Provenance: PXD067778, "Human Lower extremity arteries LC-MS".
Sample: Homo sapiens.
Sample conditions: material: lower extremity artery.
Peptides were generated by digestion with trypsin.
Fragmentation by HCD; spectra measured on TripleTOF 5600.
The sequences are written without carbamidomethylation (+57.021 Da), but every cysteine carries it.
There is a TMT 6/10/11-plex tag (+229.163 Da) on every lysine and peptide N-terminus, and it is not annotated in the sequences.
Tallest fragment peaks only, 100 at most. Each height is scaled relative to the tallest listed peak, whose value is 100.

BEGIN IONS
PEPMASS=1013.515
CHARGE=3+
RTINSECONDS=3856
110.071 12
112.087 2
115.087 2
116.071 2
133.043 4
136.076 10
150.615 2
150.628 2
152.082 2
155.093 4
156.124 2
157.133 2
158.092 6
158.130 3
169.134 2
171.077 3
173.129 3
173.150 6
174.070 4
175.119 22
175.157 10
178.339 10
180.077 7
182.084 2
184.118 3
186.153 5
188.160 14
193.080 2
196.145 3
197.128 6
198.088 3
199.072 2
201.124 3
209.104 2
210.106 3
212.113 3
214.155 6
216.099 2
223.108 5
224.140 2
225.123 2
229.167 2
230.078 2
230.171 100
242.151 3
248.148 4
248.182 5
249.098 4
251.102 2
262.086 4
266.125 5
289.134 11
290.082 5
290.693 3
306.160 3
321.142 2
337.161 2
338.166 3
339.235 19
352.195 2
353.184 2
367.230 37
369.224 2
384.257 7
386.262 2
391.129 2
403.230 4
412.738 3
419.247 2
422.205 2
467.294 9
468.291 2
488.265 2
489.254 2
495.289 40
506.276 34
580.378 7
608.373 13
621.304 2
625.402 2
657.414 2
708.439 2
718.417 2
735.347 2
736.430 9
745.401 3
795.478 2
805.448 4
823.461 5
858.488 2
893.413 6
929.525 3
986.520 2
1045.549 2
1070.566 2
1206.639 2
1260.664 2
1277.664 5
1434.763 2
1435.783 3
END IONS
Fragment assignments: immonium H = 110.071; immonium R-NH3 = 112.087; immonium C(cam) = 133.043; immonium Y = 136.076; y1-NH3 = 158.092; internal SL-CO = 173.129; y1 = 175.119; b1^2 = 184.118; internal QS-H2O = 198.088; internal SL = 201.124; internal QI-CO = 214.155; internal QS = 216.099; internal SY-CO = 223.108; internal ND = 230.078; whole tag = 230.171; internal QI = 242.151; b2^2 = 248.148; internal SY = 251.102; internal TC = 262.086; y2-NH3 = 289.134; internal CE = 290.082; y2 = 306.160; a1 = 339.235; b1 = 367.230; internal TCE = 391.129; b5-H2O^2 = 403.230; y3 = 419.247; a2 = 467.294; y4-H2O = 488.265; y4-NH3 = 489.254; b2 = 495.289; y4 = 506.276; a3 = 580.378; b3 = 608.373; y5 = 621.304; internal DALK = 657.414; a4 = 708.439; b4-H2O = 718.417; y6 = 735.347; b4 = 736.430; b5-H2O = 805.448; b5 = 823.461; y8 = 893.413; b6 = 986.520
Top candidate: HQIQSYTCEIDALKGTNDSLMR
Posterior probability: 90%
Molecular formula: C123[13C]8H214N34[15N]2O42S2
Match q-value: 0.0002
Protein match: Desmin (DES, P17661)
Protein positions: 326-347
Measured neutral mass: 3037.523 Da
Order not shown by the fragments: T7-K14, G15-T16